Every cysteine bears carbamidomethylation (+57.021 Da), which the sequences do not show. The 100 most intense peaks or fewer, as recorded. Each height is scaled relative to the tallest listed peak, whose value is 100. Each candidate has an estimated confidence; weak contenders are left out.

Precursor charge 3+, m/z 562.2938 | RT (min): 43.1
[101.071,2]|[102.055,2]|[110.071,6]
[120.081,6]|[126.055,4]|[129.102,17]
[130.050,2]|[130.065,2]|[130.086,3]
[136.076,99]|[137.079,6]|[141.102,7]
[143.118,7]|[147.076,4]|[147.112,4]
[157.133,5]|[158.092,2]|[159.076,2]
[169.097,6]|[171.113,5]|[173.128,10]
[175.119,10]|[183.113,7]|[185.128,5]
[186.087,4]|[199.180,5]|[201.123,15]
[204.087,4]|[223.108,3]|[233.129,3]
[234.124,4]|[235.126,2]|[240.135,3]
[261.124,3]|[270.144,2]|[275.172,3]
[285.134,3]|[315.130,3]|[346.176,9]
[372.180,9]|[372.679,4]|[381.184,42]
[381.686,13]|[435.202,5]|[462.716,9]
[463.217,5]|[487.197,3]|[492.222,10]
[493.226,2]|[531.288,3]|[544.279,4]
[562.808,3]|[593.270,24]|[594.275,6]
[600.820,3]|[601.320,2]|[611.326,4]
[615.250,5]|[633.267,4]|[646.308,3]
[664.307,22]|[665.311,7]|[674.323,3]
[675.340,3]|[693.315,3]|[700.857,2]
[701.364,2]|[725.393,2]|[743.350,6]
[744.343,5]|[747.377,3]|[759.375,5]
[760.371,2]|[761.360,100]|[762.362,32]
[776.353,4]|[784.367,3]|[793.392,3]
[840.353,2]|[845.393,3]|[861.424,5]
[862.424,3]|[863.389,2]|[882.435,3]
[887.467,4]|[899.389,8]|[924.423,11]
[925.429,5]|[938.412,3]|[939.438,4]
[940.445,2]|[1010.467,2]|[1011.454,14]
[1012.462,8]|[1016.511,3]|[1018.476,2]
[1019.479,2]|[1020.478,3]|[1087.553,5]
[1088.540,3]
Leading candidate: VANAELAEKNNNLER (90%)
Modified residues: none
Monoisotopic mass: 1683.8540 Da
Error: +3.3 ppm
Cleavages seen: 10 of 14
From protein: Paramyosin (DPMN_112278, A0A9D4QQI0)
Residues: 408-422
Observed mass: 1683.860 Da
Residues the ladder does not order: A4-E5, N12-E14
Fragment matches: 175.119 y1 +R; 531.288 y4 +NLE; 759.375 y6 +NN; 887.467 y7 +K; 1016.511 y8 +E; 1087.553 y9 +A; 544.279 y9²⁺; 600.820 y10²⁺ +L; 700.857 y12²⁺ +AE; 793.392 y14²⁺ +AN; 171.113 b2 +VA; 158.092 y1-NH3; 143.118 a2; 102.055 immonium E; 601.320 y10²⁺ iso1; 701.364 y12²⁺ iso1; 760.371 y6 iso1

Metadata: Sampled organism(s): Dreissena rostriformis bugensis. Digestive gland lysed in urea/thiourea/CHAPS buffer, sonicated, reduced, alkylated and trypsin-digested in solution; nano-LC on PepMap C18 (50 cm) with 170 min gradient; Q Exactive HF-X data-dependent acquisition, top 15. Recorded for this sample: material: digestive gland. Proteins were cut into peptides with trypsin. Data were collected on Q Exactive HF-X.